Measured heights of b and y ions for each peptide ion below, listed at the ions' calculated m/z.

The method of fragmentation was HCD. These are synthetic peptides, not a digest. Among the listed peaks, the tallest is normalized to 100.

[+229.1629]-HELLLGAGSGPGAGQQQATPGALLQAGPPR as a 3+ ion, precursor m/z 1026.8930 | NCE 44
175.119 11 y1
248.639 2 b2^2
272.172 4 y2
305.182 8 b3^2
361.724 7 b4^2
367.229 45 b1
369.224 13 y3
418.266 3 b5^2
426.246 15 y4
446.776 13 b6^2
482.295 3 b7^2
496.272 100 b2
497.283 36 y5
510.806 2 b8^2
609.356 94 b3
625.342 9 y6
722.440 68 b4
738.426 9 y7
835.524 25 b5
851.510 5 y8
892.545 22 b6
922.547 4 y9
963.582 11 b7
979.568 6 y10
1020.604 5 b8
1076.621 36 y11
1107.636 2 b9
1164.657 4 b10
1177.669 5 y12
1248.706 8 y13
1376.765 3 y14
1504.823 1 y15

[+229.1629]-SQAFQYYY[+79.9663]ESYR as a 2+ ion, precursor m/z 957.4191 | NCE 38
175.119 100 y1
317.202 73 b1
338.182 32 y2
425.214 74 y3
445.261 94 b2
516.298 96 b3
554.257 17 y4
663.366 70 b4
791.425 100 b5
797.287 14 y5
954.488 69 b6
960.350 23 y6
1117.552 28 b7
1123.413 28 y7
1360.581 6 b8
1398.540 18 y9
1469.577 20 y10
1489.624 7 b9
1739.719 11 b11

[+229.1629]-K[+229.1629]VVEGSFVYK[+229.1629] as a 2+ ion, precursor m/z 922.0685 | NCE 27
376.276 100 y1
539.339 93 y2
587.428 81 b1
603.368 10 b7^2
638.407 29 y3
652.903 25 b8^2
686.497 45 b2
734.434 20 b9^2
785.565 31 b3
872.508 13 y5
914.608 86 b4
929.529 63 y6
1058.572 25 y7
1157.640 34 y8
1205.729 13 b7
1256.709 44 y9
1304.798 40 b8
1467.861 23 b9

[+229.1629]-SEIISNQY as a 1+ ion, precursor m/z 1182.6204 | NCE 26
317.202 5 b1
424.183 1 y3
446.245 31 b2
511.215 1 y4
559.329 70 b3
624.299 2 y5
672.413 100 b4
737.383 2 y6
759.445 43 b5
873.488 39 b6
1001.547 69 b7

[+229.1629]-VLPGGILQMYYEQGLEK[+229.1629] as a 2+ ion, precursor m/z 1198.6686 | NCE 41
329.239 100 b1
376.276 26 y1
442.323 46 b2
505.318 13 y2
596.397 4 b4
618.402 4 y3
653.418 15 b5
675.424 15 y4
766.502 10 b6
803.482 6 y5
879.586 6 b7
932.525 5 y6
1007.645 7 b8
1095.588 5 y7
1138.686 2 b9
1258.652 2 y8
1389.692 1 y9

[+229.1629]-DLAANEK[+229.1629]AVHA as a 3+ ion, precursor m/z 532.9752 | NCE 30
227.114 44 y2
326.182 4 y3
345.197 2 b1
377.742 2 y5^2
397.219 2 y4
458.281 3 b2
529.318 7 b3
600.355 8 b4
600.853 22 b7^2
636.372 64 b8^2
685.906 100 b9^2
714.398 2 b5

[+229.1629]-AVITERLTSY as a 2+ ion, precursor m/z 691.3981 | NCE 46
182.081 20 y1
301.207 74 b1
400.276 100 b2
450.279 8 b6^2
513.360 73 b3
614.407 40 b4
639.346 14 y5
743.450 27 b5
768.389 4 y6
869.436 5 y7
982.520 8 y8
1081.589 5 y9

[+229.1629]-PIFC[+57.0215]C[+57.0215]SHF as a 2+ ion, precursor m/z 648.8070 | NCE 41
166.086 1 y1
303.145 47 y2
327.223 4 b1
390.177 7 y3
440.307 100 b2
550.208 4 y4
587.375 68 b3
710.238 6 y5
747.406 36 b4
857.307 2 y6
907.437 24 b5
994.469 12 b6

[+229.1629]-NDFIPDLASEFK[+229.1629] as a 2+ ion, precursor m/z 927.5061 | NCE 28
344.213 10 b1
376.276 14 y1
459.240 43 b2
523.344 18 y2
606.308 36 b3
652.387 5 y3
719.393 100 b4
739.419 11 y4
810.456 11 y5
923.540 36 y6
931.472 35 b6
1038.567 3 y7
1044.556 7 b7
1115.593 6 b8
1135.620 94 y8
1202.625 2 b9
1248.704 10 y9
1331.668 7 b10
1395.772 16 y10
1478.736 2 b11
1510.799 3 y11

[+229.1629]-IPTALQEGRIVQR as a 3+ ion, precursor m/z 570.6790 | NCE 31
175.119 24 y1
303.178 3 y2
343.254 35 b1
364.730 26 y6^2
402.246 3 y3
515.330 6 y4
541.355 3 b3
598.353 6 b9^2
612.392 21 b4
654.896 3 b10^2
684.391 100 y12^2
704.430 9 b11^2
725.476 9 b5
768.459 24 b12^2
853.534 3 b6
982.577 9 b7

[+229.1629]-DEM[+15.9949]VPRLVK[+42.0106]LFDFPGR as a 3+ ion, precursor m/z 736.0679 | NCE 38
175.119 15 y1
232.140 1 y2
329.193 11 y3
345.197 8 b1
474.240 7 b2
476.262 100 y4
487.252 2 b6^2
591.289 5 y5
621.275 3 b3
678.381 5 b9^2
720.344 5 b4
734.923 2 b10^2
738.357 8 y6
743.930 6 y12^2
793.464 4 y13^2
808.458 1 b11^2
851.441 7 y7
865.971 19 b12^2
866.982 8 y14^2
931.503 2 y15^2
939.505 2 b13^2
1016.542 1 b15^2
1021.547 6 y8
1120.615 3 y9
1185.650 1 b8
1233.699 3 y10

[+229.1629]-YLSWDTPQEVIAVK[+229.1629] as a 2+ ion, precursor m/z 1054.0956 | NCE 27
376.276 80 y1
393.234 30 b1
475.344 35 y2
506.318 40 b2
546.381 52 y3
556.847 2 y8^2
593.350 30 b3
659.465 22 y4
758.534 12 y5
779.429 18 b4
887.576 5 y6
894.456 100 b5
995.504 60 b6
1112.688 45 y8
1213.735 52 y9
1220.615 5 b8
1328.762 12 y10
1349.657 5 b9
1448.726 8 b10
1514.842 5 y11
1561.810 8 b11
1601.874 10 y12
1632.847 5 b12
1714.958 2 y13
1731.916 5 b13